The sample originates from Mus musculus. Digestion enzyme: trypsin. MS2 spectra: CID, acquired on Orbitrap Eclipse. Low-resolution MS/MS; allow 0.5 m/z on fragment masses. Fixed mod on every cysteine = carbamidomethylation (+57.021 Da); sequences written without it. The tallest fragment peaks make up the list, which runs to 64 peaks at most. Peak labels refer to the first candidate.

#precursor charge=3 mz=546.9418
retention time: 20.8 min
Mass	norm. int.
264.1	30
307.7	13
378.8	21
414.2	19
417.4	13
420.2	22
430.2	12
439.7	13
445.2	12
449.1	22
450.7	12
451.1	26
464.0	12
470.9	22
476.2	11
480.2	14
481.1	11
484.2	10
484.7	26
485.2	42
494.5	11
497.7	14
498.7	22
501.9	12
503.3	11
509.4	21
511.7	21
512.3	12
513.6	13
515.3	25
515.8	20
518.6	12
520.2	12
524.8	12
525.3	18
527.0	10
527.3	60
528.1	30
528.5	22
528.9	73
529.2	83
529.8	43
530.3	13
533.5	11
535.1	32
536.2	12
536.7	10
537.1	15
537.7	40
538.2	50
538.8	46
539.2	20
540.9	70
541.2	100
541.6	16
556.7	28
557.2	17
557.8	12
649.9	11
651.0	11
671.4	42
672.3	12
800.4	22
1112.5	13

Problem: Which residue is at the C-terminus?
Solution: Arginine, written R.

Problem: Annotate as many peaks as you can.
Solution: 430.2 y4; 527.3 y5 +P; 264.1 y5++; 307.7 y6++ +S; 671.4 y7 +G; 420.2 y9++ +PA; 649.9 y13++; 557.2 b6; 800.4 b8 +KD; 449.1 b9++ +P; 484.7 b10++ +A; 513.6 b11++ +G; 1112.5 b12 +S; 556.7 b12++; 509.4 y5-H2O; 541.2 precursor-H2O+++; 672.3 y7 isotope

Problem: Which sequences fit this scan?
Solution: GPGETDKDPAGSPAALR, probability 99%